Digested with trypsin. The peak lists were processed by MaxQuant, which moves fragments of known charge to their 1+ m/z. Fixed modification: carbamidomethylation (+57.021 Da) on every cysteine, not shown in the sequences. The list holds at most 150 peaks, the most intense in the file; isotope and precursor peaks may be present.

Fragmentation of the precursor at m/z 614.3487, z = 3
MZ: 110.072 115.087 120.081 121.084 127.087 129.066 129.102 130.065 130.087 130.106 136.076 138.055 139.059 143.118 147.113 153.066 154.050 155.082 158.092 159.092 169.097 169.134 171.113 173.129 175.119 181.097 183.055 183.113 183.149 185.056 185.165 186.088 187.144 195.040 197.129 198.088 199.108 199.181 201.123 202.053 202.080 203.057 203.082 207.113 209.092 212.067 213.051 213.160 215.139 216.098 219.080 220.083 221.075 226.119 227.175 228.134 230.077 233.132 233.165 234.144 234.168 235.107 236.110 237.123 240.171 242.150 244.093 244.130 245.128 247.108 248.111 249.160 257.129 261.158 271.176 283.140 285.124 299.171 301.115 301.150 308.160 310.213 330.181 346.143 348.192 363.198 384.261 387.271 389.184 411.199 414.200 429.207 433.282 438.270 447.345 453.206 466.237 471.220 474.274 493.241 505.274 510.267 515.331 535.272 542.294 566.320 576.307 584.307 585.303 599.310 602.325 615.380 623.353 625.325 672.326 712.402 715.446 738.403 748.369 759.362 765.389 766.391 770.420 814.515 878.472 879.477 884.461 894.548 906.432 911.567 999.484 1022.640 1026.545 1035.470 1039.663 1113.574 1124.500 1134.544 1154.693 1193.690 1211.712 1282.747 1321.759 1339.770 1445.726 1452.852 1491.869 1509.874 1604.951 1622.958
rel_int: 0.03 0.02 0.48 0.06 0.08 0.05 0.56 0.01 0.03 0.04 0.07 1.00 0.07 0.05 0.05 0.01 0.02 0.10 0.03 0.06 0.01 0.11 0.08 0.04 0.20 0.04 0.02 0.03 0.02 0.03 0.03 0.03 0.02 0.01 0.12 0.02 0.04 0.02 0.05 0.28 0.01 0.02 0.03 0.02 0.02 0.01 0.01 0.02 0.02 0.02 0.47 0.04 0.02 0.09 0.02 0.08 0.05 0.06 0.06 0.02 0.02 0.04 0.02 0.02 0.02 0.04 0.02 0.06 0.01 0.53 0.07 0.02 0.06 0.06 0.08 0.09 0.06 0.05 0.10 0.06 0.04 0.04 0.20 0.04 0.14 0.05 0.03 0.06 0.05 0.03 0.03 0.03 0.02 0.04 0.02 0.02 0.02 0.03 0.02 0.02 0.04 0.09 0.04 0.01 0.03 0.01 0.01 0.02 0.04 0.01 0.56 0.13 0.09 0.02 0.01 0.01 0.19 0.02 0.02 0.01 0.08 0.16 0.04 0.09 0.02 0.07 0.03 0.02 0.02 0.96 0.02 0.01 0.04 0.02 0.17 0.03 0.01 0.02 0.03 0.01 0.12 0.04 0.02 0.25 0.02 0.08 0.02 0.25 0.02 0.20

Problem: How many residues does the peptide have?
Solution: Its length is 18 residues.

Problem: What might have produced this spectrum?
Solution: AM[+15.9949]LGLGAGDKPVLSQVLR
Estimated confidence: 99%

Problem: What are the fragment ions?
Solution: 911.567 = y8 | 219.080 = b2 | 1509.874 = y15 | 1339.770 = y13 | 1622.958 = y16 | 175.119 = y1 | 715.446 = y6 | 1039.663 = y9 | 1211.712 = y11 | 155.082 = b2-CH4SO | 301.115 = int GAGD | 814.515 = y7 | 623.353 = b8-CH4SO | 228.134 = int GLG | 1452.852 = y14 | 271.176 = y2-NH3 | 387.271 = y3 | 301.150 = int GDK | 389.184 = b4 | 299.171 = int GLGA | 220.083 = b2 isotope | 310.213 = int PVL | 1282.747 = y12 | 242.150 = int LGA | 438.270 = b5-CH4SO | 515.331 = y4 | 158.092 = y1-NH3 | 1154.693 = y10 | 186.088 = int GAG | 1604.951 = y16-H2O | 244.093 = int AGD | 894.548 = y8-NH3 | 1491.869 = y15-H2O | 1321.759 = y13-H2O | 1022.640 = y9-NH3 | 1193.690 = y11-H2O